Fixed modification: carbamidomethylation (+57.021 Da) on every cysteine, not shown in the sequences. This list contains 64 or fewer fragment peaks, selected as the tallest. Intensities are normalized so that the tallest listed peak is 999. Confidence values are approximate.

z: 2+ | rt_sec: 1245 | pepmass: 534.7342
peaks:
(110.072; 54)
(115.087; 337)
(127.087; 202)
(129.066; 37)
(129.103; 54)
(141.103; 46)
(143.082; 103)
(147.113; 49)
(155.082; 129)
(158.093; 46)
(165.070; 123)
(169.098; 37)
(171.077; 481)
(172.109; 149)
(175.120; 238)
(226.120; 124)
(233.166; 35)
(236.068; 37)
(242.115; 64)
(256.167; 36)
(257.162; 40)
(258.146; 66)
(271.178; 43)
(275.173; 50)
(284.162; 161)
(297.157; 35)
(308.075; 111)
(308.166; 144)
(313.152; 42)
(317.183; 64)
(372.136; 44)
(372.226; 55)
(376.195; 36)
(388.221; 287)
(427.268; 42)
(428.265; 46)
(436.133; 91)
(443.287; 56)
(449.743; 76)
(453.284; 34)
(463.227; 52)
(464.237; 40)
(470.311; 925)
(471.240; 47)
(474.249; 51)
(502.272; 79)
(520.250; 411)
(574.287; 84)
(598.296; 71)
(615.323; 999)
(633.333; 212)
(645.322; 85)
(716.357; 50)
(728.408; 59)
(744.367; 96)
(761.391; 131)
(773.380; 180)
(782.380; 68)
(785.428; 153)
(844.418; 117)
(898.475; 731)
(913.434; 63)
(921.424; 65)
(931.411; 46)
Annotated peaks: 615.32 y6-H2O, 520.25 y5, 175.12 y1, 633.33 y6, 308.17 y6-H2O++, 761.39 y7, 308.08 b2, 744.37 y7-NH3, 436.13 b3, 258.15 internal IGS, 921.42 y8, 463.23 y4, 158.09 y1-NH3, 372.14 b3-CH4SO, 376.20 y3
Interpretation: M[Oxidation]CQIGSSNR
Match probability: 99%
PTMs: oxidation on M1; Molecular formula: C39H69N15O16S2; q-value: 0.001; Source protein: Fibrillin-1 (FBN1, P35555); Protein positions: 2347-2355; Organism: Homo sapiens; Measured neutral mass: 1067.454 Da; Peptide ends: one end was not made by the enzyme; Order not fixed by the main ion series: S7-N8

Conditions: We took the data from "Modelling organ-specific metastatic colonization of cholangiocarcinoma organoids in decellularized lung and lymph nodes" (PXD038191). The sample derives from Homo sapiens. Decellularized human lung and lymph node extracellular matrix scaffolds were profiled by proteomics to define tissue-specific ECM composition. The scaffolds serve as a model of metastatic colonization by cholangiocarcinoma organoids. This deposit covers the decellularized tissue samples, label-free. Sample details: material: decellularized lung tissue. Digestion was done with trypsin. Instrument: Orbitrap Fusion Lumos, HCD.